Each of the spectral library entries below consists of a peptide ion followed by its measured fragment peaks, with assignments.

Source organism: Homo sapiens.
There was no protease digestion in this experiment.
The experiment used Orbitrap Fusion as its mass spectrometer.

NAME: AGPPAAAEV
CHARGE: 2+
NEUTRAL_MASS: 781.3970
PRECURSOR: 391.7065
Product m/z abundance %  assignment
    71.0851           8
    84.0440           8   Imm-E-H2O
    84.0804           3
    86.0958           7
   101.0704           2          a2
   102.0544          12       Imm-E
   110.0710           2
   118.0857          34          y1
   129.0654           3          b2
   129.1016           2
   141.1017           2
   143.0809           2
   143.1533          34
   149.0229         100
   155.0811           3
   167.0336          14
   169.0969           5
   173.0916           4
   173.1279           6
   173.4778           2
   183.1125           6
   195.1126           3
   201.0866           7
   212.1389           4
   226.1182           5          b3
   229.1177          15      y2-H2O
   240.1338           5    int(PAA)
   247.1284           4          y2
   251.0463          15
   252.1339           3    int(GPP)
   266.1494           8    int(PPA)
   279.1587           3
   283.1766           2
   295.1765           2          a4
   297.1553           2
   311.1715           2   int(PAAA)
   318.1654           4          y3
   323.1711           7          b4
   337.1866           9   int(PPAA)
   343.1608           2   int(AAAE)
   366.2126           2          a5
   380.2288           2
   385.8644           2
   394.2090          10          b5
   408.2237           5  int(PPAAA)
   420.2243           2
   437.2506           2          a6
   440.2137           2  int(PAAAE)
   460.2391           3          y5
   465.2452          24          b6
   508.2895           2          a7
   509.2722           2
   518.2722           1      b7-H2O
   536.2829          16          b7
   537.2695          14 int(PPAAAE)
   557.2925           3          y6
   594.2893           2
   637.3301           1          a8
   647.3147           4      b8-H2O
   654.3453           3          y7
   665.3247          45          b8
   955.4606           4
   973.4692           5
  1086.5581           3
Probability: 99%

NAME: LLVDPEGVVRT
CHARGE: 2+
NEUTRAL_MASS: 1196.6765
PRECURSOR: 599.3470
Product m/z abundance %  assignment
    86.0964           7     Imm-L/I
   101.0706           3
   129.1023           2
   132.1019           3
   136.0756           8
   173.4814           1
   197.1286           2
   197.1649           1
   199.1805           9          a2
   227.1756           8          b2
   240.0980           1
   242.1501           5
   243.1341           6
   247.1442           1
   260.1606           5
   292.1294           2
   299.1396           1
   337.2598           1
   355.2709           4
   371.1931           2
   388.2198           2
   441.2712           2          b4
   466.3029           1
   484.3135           5
   531.3259           4          y5
   551.2831           3
   590.3254           2
   619.3839           1
   629.3671           2
   647.3766          14
   656.3730           3
   660.3683           2          y6
   707.3241           2
   714.3455           2
   757.4196          34          y7
   782.4453           2
   810.4400          12
   843.3875           2
   872.4467          10          y8
   938.4980          19
   955.5242           3
   971.5159          13          y9
  1038.5626           2
  1049.5336           1
  1066.5566          22
  1078.6284           1         b10
  1084.5856           1
  1180.6290          12
  1197.6724         100
Probability: 99%

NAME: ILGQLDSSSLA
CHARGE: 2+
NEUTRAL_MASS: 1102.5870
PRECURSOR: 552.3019
Product m/z abundance %  assignment
    84.0812           5
    86.0940           6
    86.0971         100     Imm-L/I
    90.0555           5          y1
   118.0871           4
   120.0816           4
   129.1036           6
   132.1025           3
   136.0772           8
   138.0560           3
   169.1354           3
   173.1303          12  int(SL-CO)
   173.4776           4
   173.4872           5
   186.0786           4
   186.0890           5     int(GQ)
   187.1091           3
   197.1295           3
   199.1826          15          a2
   201.1252           8     int(SL)
   203.1413          17          y2
   204.0891          11
   227.1777          11          b2
   251.1041           5
   280.1684           3
   290.1743           3          y3
   299.1751          12    int(LGQ)
   397.1754           3
   412.2602           7          b4
   414.2046           4   int(GQLD)
   433.2314           8
   442.2340           8
   490.2193           3
   507.7836          14
   525.3454           9          b5
   531.0227           3
   533.5561           3
   534.2441           4
   534.2958           4
   543.3012           5     p-H2O++
   571.2155           4
   579.2684           5          y6
   583.3447           3
   615.3766           4
   640.3748          12          b6
   709.3988           6      b7-H2O
   715.4508           4
   727.4020           3          b7
   752.3650           3
   788.3862           3
   796.4235           6      b8-H2O
   865.4520          20
   883.4620          72      b9-H2O
   895.3046           4
   900.5502          12
   901.4728          55          b9
   923.9473           3
   944.8259           3
   971.4239           5
   996.5474          68     b10-H2O
   997.5280           4     b10-NH3
  1014.5585           7         b10
  1089.0095           4
  1103.6011          19           p
Probability: 99%